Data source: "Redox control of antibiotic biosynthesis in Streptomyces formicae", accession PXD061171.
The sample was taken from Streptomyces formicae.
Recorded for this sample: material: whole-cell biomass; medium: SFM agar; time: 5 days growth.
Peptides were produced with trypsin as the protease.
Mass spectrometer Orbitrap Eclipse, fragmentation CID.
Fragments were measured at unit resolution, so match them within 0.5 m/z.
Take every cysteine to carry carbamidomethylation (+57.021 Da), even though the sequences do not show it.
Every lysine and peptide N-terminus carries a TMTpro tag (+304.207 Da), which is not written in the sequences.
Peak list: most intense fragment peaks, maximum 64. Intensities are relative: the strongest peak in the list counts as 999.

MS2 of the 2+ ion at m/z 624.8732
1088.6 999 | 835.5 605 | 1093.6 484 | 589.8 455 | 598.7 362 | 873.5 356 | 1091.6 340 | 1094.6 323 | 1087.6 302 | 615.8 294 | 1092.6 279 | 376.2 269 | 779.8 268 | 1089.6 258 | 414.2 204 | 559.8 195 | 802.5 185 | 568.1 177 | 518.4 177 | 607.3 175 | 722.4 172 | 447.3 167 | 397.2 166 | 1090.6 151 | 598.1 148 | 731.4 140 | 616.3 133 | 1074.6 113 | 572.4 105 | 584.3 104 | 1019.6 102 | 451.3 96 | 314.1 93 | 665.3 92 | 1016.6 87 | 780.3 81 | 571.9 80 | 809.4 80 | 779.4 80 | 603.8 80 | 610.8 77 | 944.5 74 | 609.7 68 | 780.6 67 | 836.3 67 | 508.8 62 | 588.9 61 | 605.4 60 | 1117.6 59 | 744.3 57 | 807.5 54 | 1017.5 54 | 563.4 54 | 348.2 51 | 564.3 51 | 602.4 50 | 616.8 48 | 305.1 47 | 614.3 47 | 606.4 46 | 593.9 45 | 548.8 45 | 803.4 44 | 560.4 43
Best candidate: AAAFGIPAAR
Estimated probability: 0.99
Other possibilities: none close
Chemical formula: C51[13C]7H94N14[15N]2O14
Backbone bonds with an ion: 7 of 9
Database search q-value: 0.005
Source protein: Acetoin dehydrogenase E1 component alpha-subunit (KY5_0304, A0A291Q158)
Interpreted peaks: 414.2 -> y4, 584.3 -> y6, 731.4 -> y7, 802.5 -> y8, 873.5 -> y9, 376.2 -> b1, 447.3 -> b2, 518.4 -> b3, 665.3 -> b4, 722.4 -> b5, 835.5 -> b6, 1074.6 -> b9, 397.2 -> y4-NH3, 348.2 -> a1, 807.5 -> a6, 615.8 -> precursor-H2O(2+), 803.4 -> y8+i, 836.3 -> b6+i